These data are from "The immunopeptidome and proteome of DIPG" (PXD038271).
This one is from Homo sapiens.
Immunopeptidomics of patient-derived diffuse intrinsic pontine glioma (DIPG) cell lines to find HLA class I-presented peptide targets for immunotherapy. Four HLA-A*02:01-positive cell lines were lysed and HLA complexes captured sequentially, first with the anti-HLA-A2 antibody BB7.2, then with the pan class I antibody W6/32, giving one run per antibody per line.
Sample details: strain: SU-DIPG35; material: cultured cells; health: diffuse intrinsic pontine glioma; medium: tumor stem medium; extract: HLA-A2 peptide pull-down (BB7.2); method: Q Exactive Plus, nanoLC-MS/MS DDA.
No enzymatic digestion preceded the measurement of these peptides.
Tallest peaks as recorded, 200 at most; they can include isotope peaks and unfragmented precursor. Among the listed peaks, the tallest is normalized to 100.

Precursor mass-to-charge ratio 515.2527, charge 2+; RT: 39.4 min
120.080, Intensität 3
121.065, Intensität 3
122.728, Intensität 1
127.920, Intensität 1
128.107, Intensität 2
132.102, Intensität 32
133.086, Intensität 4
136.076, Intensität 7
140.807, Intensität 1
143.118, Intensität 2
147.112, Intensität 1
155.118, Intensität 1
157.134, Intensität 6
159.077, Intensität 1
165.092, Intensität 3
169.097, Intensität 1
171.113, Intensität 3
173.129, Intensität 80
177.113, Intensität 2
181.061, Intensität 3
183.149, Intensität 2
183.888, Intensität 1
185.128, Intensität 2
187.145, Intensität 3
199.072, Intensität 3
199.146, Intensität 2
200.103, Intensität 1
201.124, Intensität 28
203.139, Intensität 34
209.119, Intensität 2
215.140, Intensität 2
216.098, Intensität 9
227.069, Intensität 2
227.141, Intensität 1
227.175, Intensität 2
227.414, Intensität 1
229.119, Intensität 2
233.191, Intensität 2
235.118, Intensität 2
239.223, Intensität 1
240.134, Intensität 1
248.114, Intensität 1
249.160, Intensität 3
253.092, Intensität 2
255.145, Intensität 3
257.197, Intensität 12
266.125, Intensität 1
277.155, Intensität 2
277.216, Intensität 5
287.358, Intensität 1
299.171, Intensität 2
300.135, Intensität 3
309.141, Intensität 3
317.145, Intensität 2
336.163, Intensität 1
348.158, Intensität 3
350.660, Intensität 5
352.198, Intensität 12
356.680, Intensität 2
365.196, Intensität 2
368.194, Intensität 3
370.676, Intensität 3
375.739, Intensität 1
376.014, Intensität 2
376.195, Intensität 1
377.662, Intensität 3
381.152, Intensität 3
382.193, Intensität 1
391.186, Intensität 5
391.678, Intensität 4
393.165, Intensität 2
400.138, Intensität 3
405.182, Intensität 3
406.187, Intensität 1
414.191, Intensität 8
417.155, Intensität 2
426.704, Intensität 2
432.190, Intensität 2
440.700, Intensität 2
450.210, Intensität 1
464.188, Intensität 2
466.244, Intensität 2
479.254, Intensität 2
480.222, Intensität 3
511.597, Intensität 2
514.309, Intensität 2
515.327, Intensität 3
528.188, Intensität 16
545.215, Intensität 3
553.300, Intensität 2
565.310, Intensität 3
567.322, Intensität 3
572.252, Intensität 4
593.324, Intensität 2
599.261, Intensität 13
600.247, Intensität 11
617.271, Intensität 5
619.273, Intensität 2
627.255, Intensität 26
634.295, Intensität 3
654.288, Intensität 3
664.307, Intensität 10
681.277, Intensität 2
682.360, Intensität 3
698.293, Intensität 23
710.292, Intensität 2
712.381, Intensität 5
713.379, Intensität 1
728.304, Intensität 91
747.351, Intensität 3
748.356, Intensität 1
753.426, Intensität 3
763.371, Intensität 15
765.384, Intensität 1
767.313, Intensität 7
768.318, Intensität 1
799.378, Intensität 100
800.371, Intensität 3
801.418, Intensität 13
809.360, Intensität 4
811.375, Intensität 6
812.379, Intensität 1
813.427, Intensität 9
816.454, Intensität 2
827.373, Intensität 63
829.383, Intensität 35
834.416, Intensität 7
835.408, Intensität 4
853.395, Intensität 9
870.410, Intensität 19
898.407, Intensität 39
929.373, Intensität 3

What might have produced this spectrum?
SIM[Oxidation]DHQVAL (0.99)

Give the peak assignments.
799.378: a7
728.304: b6
173.129: a2
827.373: b7
898.407: b8
829.383: y7
203.139: y2
132.102: y1
201.124: b2
870.410: a8
528.188: internal-M[Oxidation]DHQ
763.371: b7-CH4SO
600.247: b5
664.307: b6-CH4SO
414.191: b7++
834.416: b8-CH4SO
811.375: y7-H2O
809.360: b7-H2O
572.252: a5
682.360: y6
348.158: b3
480.222: internal-DHQV
567.322: y5
405.182: b7-H2O++
171.113: internal-VA
381.152: internal-DHQ
710.292: b6-H2O
253.092: internal-DH
365.196: internal-HQV
143.118: internal-VA-CO
440.700: b8-H2O++
185.128: y2-H2O
299.171: internal-QVA
266.125: internal-HQ
812.379: y7-H2O isotope
Likely also present: SQTFVNPHV (2+, m/z 514.76): b2 216.098, y2 255.145, b3 317.145, y3 352.198, y4 466.244, y5 565.310, y6 712.381, y7 813.427